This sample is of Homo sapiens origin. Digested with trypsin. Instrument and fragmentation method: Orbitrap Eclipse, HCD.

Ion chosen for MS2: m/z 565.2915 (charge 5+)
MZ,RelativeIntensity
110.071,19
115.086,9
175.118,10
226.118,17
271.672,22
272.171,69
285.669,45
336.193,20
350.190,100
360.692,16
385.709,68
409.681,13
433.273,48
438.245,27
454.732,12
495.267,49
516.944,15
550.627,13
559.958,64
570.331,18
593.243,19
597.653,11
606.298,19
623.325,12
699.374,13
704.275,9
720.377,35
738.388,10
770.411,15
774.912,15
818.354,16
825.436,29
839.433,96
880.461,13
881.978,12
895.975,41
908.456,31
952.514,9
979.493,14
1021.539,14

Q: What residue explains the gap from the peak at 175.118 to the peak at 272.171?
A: The difference is 97.053, which corresponds to proline (P), residue mass 97.053.

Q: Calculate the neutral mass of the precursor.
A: Evaluating 5 × (m/z − 1.00728) gives 2821.421 Da.

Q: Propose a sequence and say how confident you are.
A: [TMTpro]-QHEAPSNRPLNELLTPQGPS[Phospho]PR - secure

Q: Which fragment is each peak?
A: 110.071 immonium H, 175.118 y(1), 226.118 int PQ, 272.171 y(2), 285.669 b(2)^2, 350.190 b(3)^2, 360.692 y(7)-H3PO4^2, 385.709 b(4)^2, 409.681 y(7)^2, 433.273 b(1), 438.245 y(4)-H3PO4, 495.267 y(5)-H3PO4, 516.944 b(11)^3, 559.958 b(12)^3, 570.331 b(2), 593.243 y(5), 597.653 b(13)^3, 623.325 y(6)-H3PO4, 699.374 b(3), 704.275 y(6)-NH3, 720.377 y(7)-H3PO4, 770.411 b(4), 774.912 b(11)^2, 818.354 y(7), 839.433 b(12)^2, 895.975 b(13)^2, 952.514 b(14)^2

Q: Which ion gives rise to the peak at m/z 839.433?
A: Assignment for m/z 839.433: b(12)^2, i.e. the first 12 residues (QHEAPSNRPLNE), charge 2+.

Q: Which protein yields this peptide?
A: Serine/threonine-protein kinase A-Raf (ARAF, P10398), residues 167 to 188.